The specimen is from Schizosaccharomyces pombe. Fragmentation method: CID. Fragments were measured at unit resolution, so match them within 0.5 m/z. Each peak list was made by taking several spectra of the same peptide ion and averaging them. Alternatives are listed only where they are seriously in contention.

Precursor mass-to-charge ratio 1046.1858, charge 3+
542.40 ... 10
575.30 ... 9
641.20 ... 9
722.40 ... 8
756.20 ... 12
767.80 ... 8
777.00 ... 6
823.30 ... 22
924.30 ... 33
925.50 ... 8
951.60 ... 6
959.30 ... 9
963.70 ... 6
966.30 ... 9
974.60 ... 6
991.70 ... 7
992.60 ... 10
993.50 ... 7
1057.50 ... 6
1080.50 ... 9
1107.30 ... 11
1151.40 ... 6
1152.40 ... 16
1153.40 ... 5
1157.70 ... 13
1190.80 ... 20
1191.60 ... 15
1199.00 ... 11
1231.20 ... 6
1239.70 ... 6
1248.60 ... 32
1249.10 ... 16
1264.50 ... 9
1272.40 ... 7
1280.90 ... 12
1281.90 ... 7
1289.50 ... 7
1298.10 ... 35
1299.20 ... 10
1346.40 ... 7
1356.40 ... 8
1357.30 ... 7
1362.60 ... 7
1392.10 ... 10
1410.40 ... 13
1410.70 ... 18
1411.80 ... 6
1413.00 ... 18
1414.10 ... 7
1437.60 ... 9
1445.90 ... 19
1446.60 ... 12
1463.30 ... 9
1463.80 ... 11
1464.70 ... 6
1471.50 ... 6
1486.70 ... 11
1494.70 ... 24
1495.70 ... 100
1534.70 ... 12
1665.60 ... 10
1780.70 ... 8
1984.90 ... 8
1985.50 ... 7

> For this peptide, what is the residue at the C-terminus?
K = lysine.

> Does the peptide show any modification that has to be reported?
Yes - oxidation on M24.

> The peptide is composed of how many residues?
29 residues long.

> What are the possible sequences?
VIVTEVDPINALQAAMDGFEVTTM(ox)EEAVK 99%

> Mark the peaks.
b5: 542.40
y5: 575.30
b6: 641.20
y6: 722.40
b7: 756.20
b15++: 767.80
y7: 823.30
y8: 924.30
b9: 966.30
b20++: 1057.50
b10: 1080.50
b21++: 1107.30
b11: 1151.40
y10: 1152.40
y10 13C: 1153.40
b22++: 1157.70
y22++: 1190.80
b23-H2O++: 1199.00
y23++: 1248.60
b12: 1264.50
b24-H2O++: 1272.40
y24++: 1298.10
b25++: 1346.40
y12: 1356.40
y12 13C: 1357.30
y25++: 1362.60
b26++: 1410.70
y26++: 1413.00
b27++ or b14-NH3: 1446.60
b14: 1463.80
b14 13C: 1464.70
y13: 1471.50
b28-H2O++: 1486.70
b28++: 1495.70
b15: 1534.70
b16: 1665.60
b17: 1780.70
b19: 1984.90

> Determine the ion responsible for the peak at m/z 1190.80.
The peak at m/z 1190.80 belongs to y22++, i.e. the last 22 residues (PINALQAAMDGFEVTTMEEAVK), charge 2+.